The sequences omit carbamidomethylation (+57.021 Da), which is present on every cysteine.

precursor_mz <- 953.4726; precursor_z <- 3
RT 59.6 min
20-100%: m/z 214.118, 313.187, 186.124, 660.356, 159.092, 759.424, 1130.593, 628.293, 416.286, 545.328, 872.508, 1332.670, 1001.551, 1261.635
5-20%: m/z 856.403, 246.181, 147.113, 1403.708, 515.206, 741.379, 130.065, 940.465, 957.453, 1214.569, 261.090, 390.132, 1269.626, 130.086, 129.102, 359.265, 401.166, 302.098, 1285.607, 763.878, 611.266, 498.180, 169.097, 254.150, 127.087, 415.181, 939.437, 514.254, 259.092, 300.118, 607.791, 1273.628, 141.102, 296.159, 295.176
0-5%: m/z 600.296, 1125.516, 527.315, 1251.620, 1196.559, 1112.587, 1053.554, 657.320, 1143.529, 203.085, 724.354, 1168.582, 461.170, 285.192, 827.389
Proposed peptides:
* NVVPSDTNILDTWAAMEELVDEGLVK | 99%
Molecular formula: C125H200N30O44S
Intensity explained: 83%
Residues whose order the peaks leave open: N1-V2, P4-N8
Annotated peaks:
129.102  y_1-H2O
130.086  y_1-NH3
147.113  y_1
159.092  immonium W
186.124  a_2
203.085  internal-AM
214.118  b_2
246.181  y_2
259.092  internal-EE
261.090  internal-ME
285.192  a_3
295.176  b_3-H2O
296.159  b_3-NH3
300.118  internal-PSD
302.098  internal-DEG
313.187  b_3
359.265  y_3
390.132  internal-MEE
401.166  internal-PSDT
415.181  internal-DEGL
416.286  y_4
461.170  internal-AMEE
515.206  internal-PSDTN
527.315  y_5-H2O
545.328  y_5
628.293  internal-PSDTNI
660.356  y_6
759.424  y_7
827.389  b_8
872.508  y_8
940.465  b_9
1001.551  y_9
1053.554  b_10
1112.587  y_10-H2O
1130.593  y_10
1168.582  b_11
1251.620  b_12-H2O
1261.635  y_11
1269.626  b_12
1273.628  y_23++
1332.670  y_12
1403.708  y_13

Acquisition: Sample origin: Homo sapiens. Tandem mass spectra were obtained by HCD.